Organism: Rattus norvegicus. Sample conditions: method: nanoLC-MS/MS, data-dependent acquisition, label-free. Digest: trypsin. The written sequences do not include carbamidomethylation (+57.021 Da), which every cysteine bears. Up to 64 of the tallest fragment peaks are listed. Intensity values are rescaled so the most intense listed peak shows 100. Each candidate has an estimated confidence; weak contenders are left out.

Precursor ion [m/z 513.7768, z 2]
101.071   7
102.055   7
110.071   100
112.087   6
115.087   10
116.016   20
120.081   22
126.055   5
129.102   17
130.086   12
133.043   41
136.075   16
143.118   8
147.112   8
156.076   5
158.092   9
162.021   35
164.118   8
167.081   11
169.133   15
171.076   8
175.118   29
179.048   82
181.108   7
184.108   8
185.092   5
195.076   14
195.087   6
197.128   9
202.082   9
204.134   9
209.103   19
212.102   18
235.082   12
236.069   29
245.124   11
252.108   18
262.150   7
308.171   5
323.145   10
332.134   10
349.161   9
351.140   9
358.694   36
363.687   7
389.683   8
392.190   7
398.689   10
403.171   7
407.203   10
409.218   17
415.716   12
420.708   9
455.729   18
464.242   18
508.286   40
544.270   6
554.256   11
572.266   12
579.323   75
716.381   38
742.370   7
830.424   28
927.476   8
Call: VPNHAVFSR [0.99]
Calculated monoisotopic mass: 1025.5407 Da; Error: -1.6 ppm; Share of listed intensity explained: 56%; Bond coverage: 8 of 8; Order not shown by the fragments: none
Annotated peaks: {"imm(H)": 110.07, "imm(R-17)": 112.09, "imm(F)": 120.08, "y1-17": 158.09, "a2": 169.13, "y1": 175.12, "int. HA-28": 181.11, "int. PN-28": 184.11, "b2": 197.13, "int. HA": 209.10, "int. PN": 212.10, "y2-17": 245.12, "int. NH": 252.11, "y2": 262.15, "int. HAV": 308.17, "int. NHA": 323.15, "int. PNH": 349.16, "y6^2": 358.69, "y3-17": 392.19, "y7-17^2": 407.20, "y3": 409.22, "y7^2": 415.72, "y8-17^2": 455.73, "y8^2": 464.24, "y4": 508.29, "y5": 579.32, "y6": 716.38, "y7": 830.42, "y8": 927.48}